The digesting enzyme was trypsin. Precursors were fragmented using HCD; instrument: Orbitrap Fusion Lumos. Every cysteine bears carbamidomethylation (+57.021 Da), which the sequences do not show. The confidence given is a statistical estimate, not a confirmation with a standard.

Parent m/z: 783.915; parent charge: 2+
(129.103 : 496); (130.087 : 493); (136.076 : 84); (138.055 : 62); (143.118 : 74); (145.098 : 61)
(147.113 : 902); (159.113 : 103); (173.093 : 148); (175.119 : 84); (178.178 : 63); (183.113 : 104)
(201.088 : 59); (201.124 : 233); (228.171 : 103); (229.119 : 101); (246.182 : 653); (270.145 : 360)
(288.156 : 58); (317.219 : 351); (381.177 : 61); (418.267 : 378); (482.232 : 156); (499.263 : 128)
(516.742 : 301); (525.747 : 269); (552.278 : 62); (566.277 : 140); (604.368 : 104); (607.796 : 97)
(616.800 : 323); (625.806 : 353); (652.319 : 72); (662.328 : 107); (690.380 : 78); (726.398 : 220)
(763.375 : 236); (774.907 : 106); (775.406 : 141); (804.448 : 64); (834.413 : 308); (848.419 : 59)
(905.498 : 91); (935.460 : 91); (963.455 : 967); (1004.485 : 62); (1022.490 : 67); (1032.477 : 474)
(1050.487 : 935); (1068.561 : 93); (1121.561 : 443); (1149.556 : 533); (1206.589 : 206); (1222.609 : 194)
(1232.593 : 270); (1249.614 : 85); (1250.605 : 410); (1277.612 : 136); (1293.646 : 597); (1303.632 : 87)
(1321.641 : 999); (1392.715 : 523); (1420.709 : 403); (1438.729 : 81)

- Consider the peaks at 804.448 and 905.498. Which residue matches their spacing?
  Difference 101.050, in line with threonine (T) (residue mass 101.048).

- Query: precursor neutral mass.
  The neutral mass is 1565.815 Da, from (m/z − 1.00728) × 2.

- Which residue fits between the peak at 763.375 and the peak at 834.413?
  The residue matching the gap of 71.038 is alanine (A), residue mass 71.037.

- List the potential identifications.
  DLNRYTAESVTAVK (high, 99%)

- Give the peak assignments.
  y1-H2O = 129.10, y1-NH3 = 130.09, immonium Y = 136.08, internal-TA-CO = 145.10, y1 = 147.11, internal-TA = 173.09, internal-AE = 201.09, a2 = 201.12, y2-H2O = 228.17, b2 = 229.12, y2 = 246.18, internal-SVT-H2O = 270.15, internal-SVT = 288.16, y3 = 317.22, y4 = 418.27, b8^2 = 482.23, b4 = 499.26, b9-H2O^2 = 516.74, b9^2 = 525.75, b10-H2O^2 = 566.28, y6 = 604.37, b11-H2O^2 = 616.80, b11^2 = 625.81, b12-H2O^2 = 652.32, b5 = 662.33, y13^2 = 726.40, b6 = 763.38, p-H2O^2 = 774.91, p-H2O^2 iso1 = 775.41, y8 = 804.45, b7 = 834.41, y9 = 905.50, a8 = 935.46, b8 = 963.46, a9 = 1022.49, b9-H2O = 1032.48, b9 = 1050.49, y10 = 1068.56, a10 = 1121.56, b10 = 1149.56, a11 = 1222.61, b11-H2O = 1232.59, b11 = 1250.61, a12 = 1293.65, b12-H2O = 1303.63, b12 = 1321.64, a13 = 1392.72, b13 = 1420.71

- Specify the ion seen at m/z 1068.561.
  The peak at m/z 1068.561 is assigned to y10, which represents the last 10 residues (YTAESVTAVK), charge 1+.